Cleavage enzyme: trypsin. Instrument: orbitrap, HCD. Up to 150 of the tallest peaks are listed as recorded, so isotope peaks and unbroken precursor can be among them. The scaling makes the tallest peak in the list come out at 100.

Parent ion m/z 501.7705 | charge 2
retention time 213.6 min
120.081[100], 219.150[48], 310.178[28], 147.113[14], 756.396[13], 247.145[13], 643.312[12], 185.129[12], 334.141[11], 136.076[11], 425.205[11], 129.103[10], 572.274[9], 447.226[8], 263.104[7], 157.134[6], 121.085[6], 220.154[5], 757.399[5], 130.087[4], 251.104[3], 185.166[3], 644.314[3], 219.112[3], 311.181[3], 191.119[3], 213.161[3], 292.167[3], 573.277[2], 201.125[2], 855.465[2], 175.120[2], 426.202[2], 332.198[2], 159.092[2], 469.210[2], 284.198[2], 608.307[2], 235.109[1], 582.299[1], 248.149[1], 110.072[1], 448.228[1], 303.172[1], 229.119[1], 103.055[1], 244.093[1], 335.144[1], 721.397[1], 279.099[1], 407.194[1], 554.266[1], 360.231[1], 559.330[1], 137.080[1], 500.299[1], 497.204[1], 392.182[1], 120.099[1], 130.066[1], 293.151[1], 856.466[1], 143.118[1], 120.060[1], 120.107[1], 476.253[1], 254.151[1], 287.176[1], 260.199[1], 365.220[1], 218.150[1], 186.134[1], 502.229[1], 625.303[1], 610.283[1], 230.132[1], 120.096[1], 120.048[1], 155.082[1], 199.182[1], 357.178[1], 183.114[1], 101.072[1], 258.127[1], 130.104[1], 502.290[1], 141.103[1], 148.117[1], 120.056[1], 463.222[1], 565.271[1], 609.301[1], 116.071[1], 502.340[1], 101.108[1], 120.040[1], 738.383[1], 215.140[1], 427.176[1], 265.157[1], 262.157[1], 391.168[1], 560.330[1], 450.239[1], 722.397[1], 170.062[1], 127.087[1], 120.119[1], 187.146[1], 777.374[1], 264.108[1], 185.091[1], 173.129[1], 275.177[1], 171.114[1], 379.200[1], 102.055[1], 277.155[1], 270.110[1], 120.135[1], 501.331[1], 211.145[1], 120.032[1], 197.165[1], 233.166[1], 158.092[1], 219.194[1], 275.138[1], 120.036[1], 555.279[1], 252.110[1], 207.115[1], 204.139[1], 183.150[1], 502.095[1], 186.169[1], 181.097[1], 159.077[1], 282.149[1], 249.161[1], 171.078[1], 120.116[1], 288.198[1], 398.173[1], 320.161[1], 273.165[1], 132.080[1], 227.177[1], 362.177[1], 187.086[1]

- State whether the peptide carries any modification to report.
  No, none to report.

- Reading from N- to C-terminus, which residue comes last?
  Lysine (K)

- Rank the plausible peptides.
  FVLAFDYK (prob. 0.99)

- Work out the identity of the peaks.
  147.113 is y1, 310.178 is y2, 425.205 is y3, 572.274 is y4, 643.312 is y5, 756.396 is y6, 855.465 is y7, 247.145 is b2, 360.231 is b3, 129.103 is y1-H2O, 130.087 is y1-NH3, 292.167 is y2-H2O, 293.151 is y2-NH3, 407.194 is y3-H2O, 554.266 is y4-H2O, 625.303 is y5-H2O, 738.383 is y6-H2O, 219.150 is a2, 157.134 is int. LA-CO, 185.129 is int. LA, 185.166 is int. VL-CO, 191.119 is int. AF-CO, 213.161 is int. VL, 219.112 is int. AF, 235.109 is int. FD-CO, 251.104 is int. DY-CO, 263.104 is int. FD, 279.099 is int. DY, 284.198 is int. VLA, 332.198 is int. LAF, 334.141 is int. AFD, 447.226 is int. LAFD, 497.204 is int. AFDY, 101.108 is imm. K, 120.081 is imm. F, 136.076 is imm. Y, 130.104 is y1-H2O iso1, 137.080 is imm. Y iso1, 148.117 is y1 iso1, 186.134 is int. LA iso1, 186.169 is int. VL-CO iso1, 220.154 is a2 iso1, 248.149 is b2 iso1, 252.110 is int. DY-CO iso1, 264.108 is int. FD iso1, 311.181 is y2 iso1, 335.144 is int. AFD iso1, 448.228 is int. LAFD iso1, 573.277 is y4 iso1, 644.314 is y5 iso1, 757.399 is y6 iso1, 856.466 is y7 iso1

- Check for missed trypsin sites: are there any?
  None present.

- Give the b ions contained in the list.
  b2 and b3.

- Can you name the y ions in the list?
  y1, y2, y3, y4, y5, y6 and y7.

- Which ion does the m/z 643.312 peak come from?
  The signal at m/z 643.312 corresponds to y5, namely the last 5 residues (AFDYK), charge 1+.